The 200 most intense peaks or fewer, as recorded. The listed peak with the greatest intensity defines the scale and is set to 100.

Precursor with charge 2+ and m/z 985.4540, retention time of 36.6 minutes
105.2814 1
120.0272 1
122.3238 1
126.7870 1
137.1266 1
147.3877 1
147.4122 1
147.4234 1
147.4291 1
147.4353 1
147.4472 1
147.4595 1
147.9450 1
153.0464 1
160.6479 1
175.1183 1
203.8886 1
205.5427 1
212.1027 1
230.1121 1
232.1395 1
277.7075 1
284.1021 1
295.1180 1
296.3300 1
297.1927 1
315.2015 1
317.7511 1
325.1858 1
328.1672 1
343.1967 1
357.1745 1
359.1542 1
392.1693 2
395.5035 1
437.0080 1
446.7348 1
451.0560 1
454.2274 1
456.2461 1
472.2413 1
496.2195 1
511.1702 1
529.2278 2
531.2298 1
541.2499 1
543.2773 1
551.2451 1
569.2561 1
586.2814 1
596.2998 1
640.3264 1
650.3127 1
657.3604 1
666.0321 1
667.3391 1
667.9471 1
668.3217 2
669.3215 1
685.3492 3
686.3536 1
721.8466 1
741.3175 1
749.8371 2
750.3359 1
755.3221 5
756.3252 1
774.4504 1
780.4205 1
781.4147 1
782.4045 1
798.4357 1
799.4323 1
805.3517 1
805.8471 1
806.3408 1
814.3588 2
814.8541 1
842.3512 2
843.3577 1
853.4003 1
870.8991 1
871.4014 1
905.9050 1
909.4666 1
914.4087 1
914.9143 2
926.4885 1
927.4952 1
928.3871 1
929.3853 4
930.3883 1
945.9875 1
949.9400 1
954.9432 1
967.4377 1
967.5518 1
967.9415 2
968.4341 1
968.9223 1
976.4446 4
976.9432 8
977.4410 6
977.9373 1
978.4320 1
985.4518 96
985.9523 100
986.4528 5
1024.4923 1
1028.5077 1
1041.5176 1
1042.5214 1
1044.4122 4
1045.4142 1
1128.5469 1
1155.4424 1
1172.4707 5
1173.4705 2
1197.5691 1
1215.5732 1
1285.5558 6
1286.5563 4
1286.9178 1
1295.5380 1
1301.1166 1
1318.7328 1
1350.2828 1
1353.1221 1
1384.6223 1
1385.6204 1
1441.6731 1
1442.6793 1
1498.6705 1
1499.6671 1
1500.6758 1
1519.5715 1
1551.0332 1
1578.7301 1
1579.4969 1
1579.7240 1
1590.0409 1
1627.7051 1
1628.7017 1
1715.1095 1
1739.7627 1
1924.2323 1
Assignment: AASIENVLQDSSPEHC(+57.02)GR
Assignment confidence: confident
Other possibilities: none
Modifications: carbamidomethylation on C16
Elemental formula: C79H128N26O31S
Calculated monoisotopic mass: 1968.8960 Da
Error: -1.3 ppm
Intensity explained: 94%
Bond coverage: 16 of 17
Observed mass: 1968.893 Da
Order taken from the database: P13-E14
What each peak is: 985.9523 precursor^2+ isotope, 985.4518 precursor^2+, 976.9432 precursor-17^2+, 1285.5558 y11, 977.4410 precursor-17^2+ isotope, 1172.4707 y10, 755.3221 y6, 986.4528 precursor^2+ 2nd isotope, 1044.4122 y9, 929.3853 y8, 976.4446 precursor-18^2+, 1286.5563 y11 isotope, 685.3492 b7, 529.2278 y4, 842.3512 y7, 392.1693 y3, 914.9143 y16^2+ isotope, 1173.4705 y10 isotope, 814.3588 y14^2+, 668.3217 b7-17, 749.8371 y13^2+, 914.4087 y16^2+, 1045.4142 y9 isotope, 1384.6223 y12, 930.3883 y8 isotope, 1498.6705 y13, 1627.7051 y14, 798.4357 b8, 756.3252 y6 isotope, 1041.5176 b10, 232.1395 y2, 1385.6204 y12 isotope, 667.3391 b7-18, 325.1858 b4-18, 586.2814 b6, 1155.4424 y10-17, 1578.7301 b15, 1499.6671 y13 isotope, 1215.5732 b12, 230.1121 b3, 814.8541 y14^2+ isotope, 926.4885 b9, 871.4014 y15^2+ isotope, 1128.5469 b11, 1628.7017 y14 isotope, 780.4205 b8-18, 870.8991 y15^2+, 1042.5214 b10 isotope, 454.2274 b5-18, 1197.5691 b12-18, 843.3577 y7 isotope, 686.3536 b7 isotope, 569.2561 b6-17, 750.3359 y13^2+ isotope, 977.9373 precursor-17^2+ 2nd isotope, 315.2015 a4, 1579.7240 b15 isotope, 1441.6731 b14, 1442.6793 b14 isotope, 175.1183 y1, 799.4323 b8 isotope, 669.3215 b7-17 isotope, 805.3517 y14-18^2+, 927.4952 b9 isotope, 905.9050 y16-17^2+, 343.1967 b4, 472.2413 b5, 741.3175 y13-17^2+, 909.4666 b9-17, 949.9400 y17^2+, 1500.6758 y13 2nd isotope, 1024.4923 b10-17, 357.1745 internal IEN, 212.1027 b3-18, 805.8471 y14-18^2+ isotope, 456.2461 internal IENV, 978.4320 precursor-17^2+ 3rd isotope

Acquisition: Sample conditions: run type: standard. The fragments were produced by HCD. Source: synthetic peptides.